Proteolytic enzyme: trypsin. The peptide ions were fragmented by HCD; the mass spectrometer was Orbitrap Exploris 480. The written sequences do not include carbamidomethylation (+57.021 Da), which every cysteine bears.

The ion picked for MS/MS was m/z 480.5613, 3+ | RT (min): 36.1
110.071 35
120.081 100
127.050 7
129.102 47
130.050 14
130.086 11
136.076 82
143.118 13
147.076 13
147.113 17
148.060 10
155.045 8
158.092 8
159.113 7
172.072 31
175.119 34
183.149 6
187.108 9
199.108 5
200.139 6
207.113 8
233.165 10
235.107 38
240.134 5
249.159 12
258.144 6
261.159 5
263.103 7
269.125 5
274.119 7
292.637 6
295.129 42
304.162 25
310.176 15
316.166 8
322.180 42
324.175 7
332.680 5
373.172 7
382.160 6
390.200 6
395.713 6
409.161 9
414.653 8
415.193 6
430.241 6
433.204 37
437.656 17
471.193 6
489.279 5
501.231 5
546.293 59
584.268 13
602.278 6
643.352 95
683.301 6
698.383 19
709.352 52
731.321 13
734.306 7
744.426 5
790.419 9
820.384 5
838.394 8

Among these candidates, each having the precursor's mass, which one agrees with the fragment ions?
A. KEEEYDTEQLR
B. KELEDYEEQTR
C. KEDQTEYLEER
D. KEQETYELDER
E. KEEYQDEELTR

The answer is KEDQTEYLEER, option C. Series b and y, matched ions: 2 for A, 2 for B, 11 for C, 3 for D and 3 for E.

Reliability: very high
Peak labels: y1 175.119; y2 304.162; y3 433.204; y4 546.293; y5 709.352; y6 838.394; b2 258.144; b3 373.172; b4 501.231; b5 602.278; b6 731.321; y1-NH3 158.092; y3-H2O 415.193; y6-H2O 820.384; b2-H2O 240.134; b5-H2O 584.268; b5-H2O++ 292.637; imm Y 136.076